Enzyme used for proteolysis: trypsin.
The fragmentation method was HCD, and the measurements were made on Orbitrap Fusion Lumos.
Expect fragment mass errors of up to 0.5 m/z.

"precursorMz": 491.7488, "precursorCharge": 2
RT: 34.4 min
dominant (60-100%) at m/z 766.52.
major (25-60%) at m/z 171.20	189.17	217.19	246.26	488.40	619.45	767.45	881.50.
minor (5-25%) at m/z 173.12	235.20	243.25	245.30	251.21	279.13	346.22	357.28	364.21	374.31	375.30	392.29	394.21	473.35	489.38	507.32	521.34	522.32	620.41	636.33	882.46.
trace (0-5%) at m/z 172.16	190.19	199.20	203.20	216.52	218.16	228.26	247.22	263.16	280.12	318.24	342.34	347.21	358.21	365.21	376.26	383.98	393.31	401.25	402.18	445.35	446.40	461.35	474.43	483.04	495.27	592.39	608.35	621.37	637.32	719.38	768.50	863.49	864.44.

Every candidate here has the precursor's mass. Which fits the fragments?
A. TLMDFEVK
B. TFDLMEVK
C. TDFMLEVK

It is C, TDFMLEVK.

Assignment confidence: 99%
Peak identities: a2 (189.17), b2-H2O (199.20), b2 (217.19), y2-H2O (228.26), y2 (246.26), b3-H2O (346.22), y3-H2O (357.28), b3 (364.21), b3 isotope (365.21), y3 (375.30), y3 isotope (376.26), y4 (488.40), y4 isotope (489.38), b4 (495.27), b5 (608.35), y5 (619.45), y5 isotope (620.41), b6-H2O (719.38), y6 (766.52), y6 isotope (767.45), y7-H2O (863.49), y7 (881.50), y7 isotope (882.46)